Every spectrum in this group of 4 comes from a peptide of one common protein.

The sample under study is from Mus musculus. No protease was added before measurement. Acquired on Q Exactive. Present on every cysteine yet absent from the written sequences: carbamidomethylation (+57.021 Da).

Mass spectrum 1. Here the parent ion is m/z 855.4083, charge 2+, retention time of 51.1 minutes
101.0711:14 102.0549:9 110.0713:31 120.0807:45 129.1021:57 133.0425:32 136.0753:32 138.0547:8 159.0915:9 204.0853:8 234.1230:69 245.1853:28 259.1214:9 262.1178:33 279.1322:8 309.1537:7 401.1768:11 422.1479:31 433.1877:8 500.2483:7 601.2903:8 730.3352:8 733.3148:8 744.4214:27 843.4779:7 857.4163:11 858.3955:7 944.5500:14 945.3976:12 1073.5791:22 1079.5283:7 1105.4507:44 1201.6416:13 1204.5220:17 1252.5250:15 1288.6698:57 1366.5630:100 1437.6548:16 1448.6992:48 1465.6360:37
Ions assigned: 245.1853 = y2 +LL, 744.4214 = y6, 1073.5791 = y9 +ETV, 1201.6416 = y10 +Q, 1288.6698 = y11 +S, 1448.6992 = y12 +C, 262.1178 = b2 +NF, 422.1479 = b3 +C, 1366.5630 = b11, 1465.6360 = b12 +V, 733.3148 = b12^2+, 234.1230 = a2, 401.1768 = int RED, 500.2483 = int VRED, 101.0711 = immonium Q, 102.0549 = immonium E, 120.0807 = immonium F, 133.0425 = immonium C(cam)
Sequence: NFCSQETVREDVLL
Posterior probability: 0.99

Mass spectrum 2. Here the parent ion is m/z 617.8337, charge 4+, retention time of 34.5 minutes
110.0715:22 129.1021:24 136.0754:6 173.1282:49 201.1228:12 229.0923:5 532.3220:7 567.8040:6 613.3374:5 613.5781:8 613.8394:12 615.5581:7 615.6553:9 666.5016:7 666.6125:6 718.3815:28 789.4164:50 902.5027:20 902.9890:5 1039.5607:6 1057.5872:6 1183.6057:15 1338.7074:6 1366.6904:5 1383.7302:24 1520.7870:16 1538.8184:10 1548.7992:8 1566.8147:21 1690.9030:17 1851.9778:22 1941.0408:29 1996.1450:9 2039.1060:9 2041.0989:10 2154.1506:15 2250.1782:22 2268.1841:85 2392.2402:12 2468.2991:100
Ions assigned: 532.3220 = y5, 718.3815 = y7 +GE, 789.4164 = y8 +A, 902.5027 = y9 +I, 1039.5607 = y10 +H, 1183.6057 = y12 +GS, 1383.7302 = y14 +SL, 1520.7870 = y15 +H, 1690.9030 = y17 +IG, 1941.0408 = y19 +HL, 2154.1506 = y21 +NV, 2268.1841 = y22 +N, 567.8040 = y22^4+, 201.1228 = b2 +SL, 1566.8147 = b15, 1366.6904 = y14-NH3, 2250.1782 = y22-H2O, 1548.7992 = b15-H2O, 173.1282 = a2, 1538.8184 = a15, 613.3374 = precursor-H2O^4+, 613.5781 = precursor-NH3^4+, 2468.2991 = precursor, 229.0923 = int NN, 110.0715 = immonium H
Sequence: SLNNVHLIGHSLGSHIAGEAGKRT
Posterior probability: 0.99

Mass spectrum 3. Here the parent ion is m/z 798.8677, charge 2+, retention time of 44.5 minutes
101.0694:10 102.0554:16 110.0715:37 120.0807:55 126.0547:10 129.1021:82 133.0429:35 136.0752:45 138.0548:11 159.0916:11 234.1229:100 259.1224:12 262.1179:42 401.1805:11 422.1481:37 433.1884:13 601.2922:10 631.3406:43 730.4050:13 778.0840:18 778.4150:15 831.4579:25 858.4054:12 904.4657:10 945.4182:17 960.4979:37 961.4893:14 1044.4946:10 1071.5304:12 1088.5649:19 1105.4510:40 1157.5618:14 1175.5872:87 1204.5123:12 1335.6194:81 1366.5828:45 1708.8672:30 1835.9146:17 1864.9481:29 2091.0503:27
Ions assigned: 631.3406 = y5, 730.4050 = y6 +V, 831.4579 = y7 +T, 960.4979 = y8 +E, 1088.5649 = y9 +Q, 1175.5872 = y10 +S, 1335.6194 = y11 +C, 262.1179 = b2 +NF, 422.1481 = b3 +C, 1071.5304 = y9-NH3, 234.1229 = a2, 401.1805 = int RED, 101.0694 = immonium Q, 102.0554 = immonium E, 120.0807 = immonium F, 133.0429 = immonium C(cam)
Sequence: NFCSQETVREDVL
Posterior probability: 0.99

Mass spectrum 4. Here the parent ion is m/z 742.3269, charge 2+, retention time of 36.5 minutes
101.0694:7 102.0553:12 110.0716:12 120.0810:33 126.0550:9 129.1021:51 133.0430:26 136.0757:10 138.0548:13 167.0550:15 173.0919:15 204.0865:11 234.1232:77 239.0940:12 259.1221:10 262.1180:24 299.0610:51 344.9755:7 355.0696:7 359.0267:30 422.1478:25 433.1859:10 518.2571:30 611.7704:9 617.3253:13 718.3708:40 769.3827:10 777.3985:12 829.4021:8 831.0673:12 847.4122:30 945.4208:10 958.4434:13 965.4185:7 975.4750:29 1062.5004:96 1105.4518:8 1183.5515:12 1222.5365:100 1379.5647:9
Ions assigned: 518.2571 = y4, 617.3253 = y5 +V, 718.3708 = y6 +T, 847.4122 = y7 +E, 975.4750 = y8 +Q, 1062.5004 = y9 +S, 1222.5365 = y10 +C, 611.7704 = y10^2+, 262.1180 = b2 +NF, 422.1478 = b3 +C, 829.4021 = y7-H2O, 958.4434 = y8-NH3, 234.1232 = a2, 101.0694 = immonium Q, 102.0553 = immonium E, 120.0810 = immonium F, 133.0430 = immonium C(cam)
Sequence: NFCSQETVREDV
Posterior probability: 0.99

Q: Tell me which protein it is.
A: Pancreatic triacylglycerol lipase (Pnlip, Q6P8U6).

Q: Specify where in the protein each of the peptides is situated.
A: SLNNVHLIGHSLGSHIAGEAGKRT (159-182), NFCSQETVREDV (447-458), NFCSQETVREDVL (447-459), NFCSQETVREDVLL (447-460).

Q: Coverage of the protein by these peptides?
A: 8% of the sequence (38 out of 465 residues).